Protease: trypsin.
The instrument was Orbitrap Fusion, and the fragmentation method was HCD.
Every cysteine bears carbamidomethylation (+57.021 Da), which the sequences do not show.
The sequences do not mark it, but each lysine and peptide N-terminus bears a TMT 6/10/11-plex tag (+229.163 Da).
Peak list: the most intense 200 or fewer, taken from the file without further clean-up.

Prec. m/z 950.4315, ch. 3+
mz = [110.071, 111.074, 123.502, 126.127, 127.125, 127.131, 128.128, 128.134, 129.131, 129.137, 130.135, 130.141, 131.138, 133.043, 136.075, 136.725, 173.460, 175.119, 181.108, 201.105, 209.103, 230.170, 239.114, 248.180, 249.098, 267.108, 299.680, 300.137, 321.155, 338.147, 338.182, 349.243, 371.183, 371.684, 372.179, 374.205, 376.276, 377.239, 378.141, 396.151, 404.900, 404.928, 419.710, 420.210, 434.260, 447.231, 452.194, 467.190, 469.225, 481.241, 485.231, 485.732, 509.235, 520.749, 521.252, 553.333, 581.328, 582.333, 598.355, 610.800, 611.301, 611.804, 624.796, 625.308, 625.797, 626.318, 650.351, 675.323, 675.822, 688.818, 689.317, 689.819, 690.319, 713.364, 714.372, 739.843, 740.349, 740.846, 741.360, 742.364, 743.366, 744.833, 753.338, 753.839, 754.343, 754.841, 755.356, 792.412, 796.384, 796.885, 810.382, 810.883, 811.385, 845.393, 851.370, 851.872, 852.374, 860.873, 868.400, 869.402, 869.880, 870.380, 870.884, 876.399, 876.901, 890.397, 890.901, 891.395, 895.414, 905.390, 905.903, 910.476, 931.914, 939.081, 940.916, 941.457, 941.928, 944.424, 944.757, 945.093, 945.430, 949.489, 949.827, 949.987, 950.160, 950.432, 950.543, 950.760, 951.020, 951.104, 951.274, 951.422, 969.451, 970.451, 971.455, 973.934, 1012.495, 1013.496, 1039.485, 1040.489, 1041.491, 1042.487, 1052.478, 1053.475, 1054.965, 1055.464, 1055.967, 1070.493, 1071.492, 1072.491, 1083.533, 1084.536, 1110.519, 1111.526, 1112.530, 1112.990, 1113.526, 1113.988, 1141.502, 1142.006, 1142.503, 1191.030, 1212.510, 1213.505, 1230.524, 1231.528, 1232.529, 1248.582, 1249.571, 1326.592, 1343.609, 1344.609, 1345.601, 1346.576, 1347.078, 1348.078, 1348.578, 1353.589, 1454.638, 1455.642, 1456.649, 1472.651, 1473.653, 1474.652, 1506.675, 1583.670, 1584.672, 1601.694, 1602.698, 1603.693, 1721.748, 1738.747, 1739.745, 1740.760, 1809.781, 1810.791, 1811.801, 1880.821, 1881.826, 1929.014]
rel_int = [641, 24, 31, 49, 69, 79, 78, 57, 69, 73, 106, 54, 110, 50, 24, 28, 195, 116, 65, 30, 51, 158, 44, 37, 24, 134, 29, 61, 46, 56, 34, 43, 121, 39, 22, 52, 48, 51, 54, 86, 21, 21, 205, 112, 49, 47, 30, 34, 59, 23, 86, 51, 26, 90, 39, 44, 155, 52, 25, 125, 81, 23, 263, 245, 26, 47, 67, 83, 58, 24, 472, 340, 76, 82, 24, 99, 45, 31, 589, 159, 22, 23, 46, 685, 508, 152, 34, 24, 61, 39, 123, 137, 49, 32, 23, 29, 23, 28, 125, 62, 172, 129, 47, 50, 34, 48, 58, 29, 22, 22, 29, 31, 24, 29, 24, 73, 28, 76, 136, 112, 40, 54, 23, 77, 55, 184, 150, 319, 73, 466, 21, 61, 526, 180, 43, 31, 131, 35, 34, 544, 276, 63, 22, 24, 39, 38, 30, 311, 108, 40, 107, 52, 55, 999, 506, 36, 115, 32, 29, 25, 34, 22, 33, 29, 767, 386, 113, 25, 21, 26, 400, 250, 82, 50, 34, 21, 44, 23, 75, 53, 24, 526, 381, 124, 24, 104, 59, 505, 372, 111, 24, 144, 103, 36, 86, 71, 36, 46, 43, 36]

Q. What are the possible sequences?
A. FGFCPMAAHEEICTTNEGVMYR
Probability correct: 99%

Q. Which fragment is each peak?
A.
y_1	175.12
y_2	338.18
y_3	469.23
y_5	625.31
y_7	868.40
y_8++	485.23
y_9	1070.49
y_10	1230.52
y_11	1343.61
y_12	1472.65
y_13	1601.69
y_14	1738.75
y_14++	869.88
y_15	1809.78
y_15++	905.39
y_18++	1054.97
b_1	377.24
b_2	434.26
b_3	581.33
b_4	741.36
b_6	969.45
b_7	1040.49
b_8	1111.53
b_9	1248.58
b_9++	624.80
b_10++	689.32
b_11	1506.68
b_11++	753.84
b_12++	810.38
b_13++	890.40
b_14	1880.82
b_14++	940.92
b_17++	1112.99
b_18++	1141.50
b_19++	1191.03
y_2-NH3	321.16
y_3-NH3	452.19
y_7-NH3	851.37
y_9-H2O	1052.48
y_9-NH3	1053.48
y_10-H2O	1212.51
y_11-NH3	1326.59
y_12-H2O	1454.64
y_13-H2O	1583.67
y_14-H2O++	860.87
b_11-H2O++	744.83
b_14-H2O++	931.91
a_1	349.24
a_3	553.33
a_4	713.36
a_6	941.46
a_7	1012.50
a_8	1083.53
parent-H2O+++	944.42
parent+++	950.43
internal-AH-CO	181.11
internal-AH	209.10
internal-HE-CO	239.11
internal-HE-H2O	249.10
internal-HE	267.11
internal-PMA	300.14
internal-AHE	338.15
internal-EEI	372.18
internal-HEE-H2O	378.14
internal-HEE	396.15
internal-AHEE	467.19
internal-HEEI	509.24
immonium H	110.07
immonium C(cam)	133.04
immonium Y	136.08
tag ion	230.17
reporter	126.13
reporter	127.13
reporter	127.13
reporter	128.13
reporter	128.13
reporter	129.13
reporter	129.14
reporter	130.14
reporter	130.14
reporter	131.14
immonium H isotope	111.07
y_8++ isotope	485.73
b_3 isotope	582.33
b_10++ isotope	689.82
b_10++ 2nd isotope	690.32
a_4 isotope	714.37
b_4 isotope	742.36
b_4 2nd isotope	743.37
b_11++ isotope	754.34
b_11++ 2nd isotope	754.84
b_12++ isotope	810.88
b_12++ 2nd isotope	811.39
y_7-NH3 isotope	852.37
y_7 isotope	869.40
y_14++ isotope	870.38
y_14++ 2nd isotope	870.88
b_13++ isotope	890.90
b_13++ 2nd isotope	891.40
parent-H2O+++ isotope	944.76
parent-H2O+++ 2nd isotope	945.09
parent-H2O+++ 3rd isotope	945.43
parent+++ isotope	950.76
b_6 isotope	970.45
b_6 2nd isotope	971.46
a_7 isotope	1013.50
b_7 isotope	1041.49
b_7 2nd isotope	1042.49
y_18++ isotope	1055.46
y_18++ 2nd isotope	1055.97
y_9 isotope	1071.49
y_9 2nd isotope	1072.49
a_8 isotope	1084.54
b_8 isotope	1112.53
b_8 2nd isotope	1113.53
b_18++ isotope	1142.01
b_18++ 2nd isotope	1142.50
y_10-H2O isotope	1213.51
y_10 isotope	1231.53
y_10 2nd isotope	1232.53
y_11 isotope	1344.61
y_11 2nd isotope	1345.60
y_12-H2O isotope	1455.64
y_12-H2O 2nd isotope	1456.65
y_12 isotope	1473.65
y_12 2nd isotope	1474.65
y_13-H2O isotope	1584.67
y_13 isotope	1602.70
y_13 2nd isotope	1603.69
y_14 isotope	1739.75
y_14 2nd isotope	1740.76
y_15 isotope	1810.79
y_15 2nd isotope	1811.80
b_14 isotope	1881.83

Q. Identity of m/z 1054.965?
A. At m/z 1054.965 the ion is y_18++, which denotes the last 18 residues (PMAAHEEICTTNEGVMYR), charge 2+.

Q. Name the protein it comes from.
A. Fibronectin (FN1, P02751), residues 458 to 479.

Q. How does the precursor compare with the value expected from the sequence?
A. Since the calculated m/z is 950.4287, the error works out to +2.9 ppm.

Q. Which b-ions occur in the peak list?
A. b1, b2, b3, b4, b6, b7, b8, b9, b10, b11, b12, b13, b14, b17, b18 and b19.